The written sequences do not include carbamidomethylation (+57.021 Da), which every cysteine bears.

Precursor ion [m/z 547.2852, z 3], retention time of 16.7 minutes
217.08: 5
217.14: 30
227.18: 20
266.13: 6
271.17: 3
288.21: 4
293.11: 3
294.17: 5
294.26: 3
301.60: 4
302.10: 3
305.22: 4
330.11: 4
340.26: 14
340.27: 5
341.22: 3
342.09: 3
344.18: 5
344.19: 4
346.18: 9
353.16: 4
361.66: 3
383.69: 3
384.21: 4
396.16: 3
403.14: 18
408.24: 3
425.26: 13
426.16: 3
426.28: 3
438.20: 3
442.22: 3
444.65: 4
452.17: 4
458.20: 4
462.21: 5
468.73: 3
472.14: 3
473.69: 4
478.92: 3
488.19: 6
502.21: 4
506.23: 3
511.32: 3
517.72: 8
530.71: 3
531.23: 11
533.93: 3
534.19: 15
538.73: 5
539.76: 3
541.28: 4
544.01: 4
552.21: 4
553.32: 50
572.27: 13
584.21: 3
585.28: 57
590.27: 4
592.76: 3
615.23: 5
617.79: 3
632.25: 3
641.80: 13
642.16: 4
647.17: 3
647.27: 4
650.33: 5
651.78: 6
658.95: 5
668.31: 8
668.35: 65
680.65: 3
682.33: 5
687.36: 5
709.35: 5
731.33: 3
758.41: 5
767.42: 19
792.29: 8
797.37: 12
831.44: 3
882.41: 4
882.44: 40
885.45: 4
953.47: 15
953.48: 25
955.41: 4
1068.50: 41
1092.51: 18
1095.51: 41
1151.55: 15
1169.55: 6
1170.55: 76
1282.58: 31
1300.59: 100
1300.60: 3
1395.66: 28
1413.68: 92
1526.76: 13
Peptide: IIIMTDADVDGAHIR (confidence 99%)
PTMs: none | Molecular formula: C70H118N20O23S | Error: -3.8 ppm | Matched intensity: 58% | Backbone bonds with an ion: 12 of 14 | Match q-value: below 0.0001 | Source protein: DNA gyrase subunit B (gyrB, B2URM5) | Protein's organism: Akkermansia muciniphila | Neutral mass: 1638.834 Da | Residues the ladder does not order: G11-A12, I14-R15
What each peak is:
m/z 217.08: internal TD
m/z 227.18: b2
m/z 271.17: y2-17
m/z 288.21: y2
m/z 302.10: internal DAD
m/z 340.26: b3
m/z 346.18: internal IMT
m/z 384.21: y7^2+
m/z 408.24: y3-17
m/z 425.26: y3
m/z 468.73: y9-17^2+
m/z 541.28: precursor-18^3+
m/z 553.32: y5
m/z 585.28: y11^2+
m/z 641.80: y12-18^2+
m/z 650.33: y6-18
m/z 668.35: y6
m/z 758.41: b7
m/z 767.42: y7
m/z 882.44: y8
m/z 953.48: y9
m/z 1068.50: y10
m/z 1151.55: y11-18
m/z 1169.55: y11
m/z 1282.58: y12-18
m/z 1300.59: y12
m/z 1395.66: y13-18
m/z 1413.68: y13
m/z 1526.76: y14

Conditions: Origin (species): Akkermansia muciniphila ATCC BAA-835. Recorded for this sample: strain: ATCC BAA-835; treatment: monoculture; medium: BHI base medium; material: cell pellet; time: 24 h. Protease for the digest: trypsin. The experiment used timsTOF Pro as its mass spectrometer.